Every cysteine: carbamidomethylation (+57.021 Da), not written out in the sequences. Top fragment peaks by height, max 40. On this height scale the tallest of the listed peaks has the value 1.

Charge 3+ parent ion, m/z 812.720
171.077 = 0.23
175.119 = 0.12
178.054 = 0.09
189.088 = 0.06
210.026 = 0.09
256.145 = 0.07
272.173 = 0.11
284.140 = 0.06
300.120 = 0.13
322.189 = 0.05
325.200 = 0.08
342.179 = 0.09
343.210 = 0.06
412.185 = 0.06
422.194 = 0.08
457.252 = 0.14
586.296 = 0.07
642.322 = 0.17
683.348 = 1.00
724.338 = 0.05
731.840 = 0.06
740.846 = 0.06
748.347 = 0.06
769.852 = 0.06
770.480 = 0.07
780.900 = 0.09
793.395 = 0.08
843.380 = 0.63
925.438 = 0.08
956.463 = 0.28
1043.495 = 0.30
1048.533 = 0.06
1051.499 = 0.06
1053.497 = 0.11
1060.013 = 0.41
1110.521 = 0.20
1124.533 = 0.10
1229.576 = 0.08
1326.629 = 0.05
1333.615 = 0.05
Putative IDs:
1. STEPARPGEQGPWSLCPENAPR, 99%
Modifications: only the fixed ones
Organism: Candidatus Nitrospira
Precursor neutral mass: 2435.138 Da
Interpreted peaks:
b2-H2O	171.08
y1	175.12
b2	189.09
int. PW-CO	256.15
y2	272.17
int. PW	284.14
b3-H2O	300.12
y3-H2O	325.20
y6 2+	342.18
y3	343.21
int. PGEQ	412.19
y7 2+	422.19
y4	457.25
y5	586.30
b6	642.32
y6	683.35
b14-H2O 2+	731.84
b14 2+	740.85
y7	843.38
b9	925.44
y8	956.46
y9	1043.50
y19-NH3 2+	1051.50
b10	1053.50
y19 2+	1060.01
b11	1110.52
y20 2+	1124.53
y10	1229.58
y11	1326.63

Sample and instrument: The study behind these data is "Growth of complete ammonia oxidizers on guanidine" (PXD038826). The sample originates from Candidatus Nitrospira inopinata. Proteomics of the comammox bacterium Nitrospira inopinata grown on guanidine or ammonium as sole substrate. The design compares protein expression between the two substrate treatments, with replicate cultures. Enzyme used for proteolysis: trypsin. Setup: Q Exactive HF, HCD.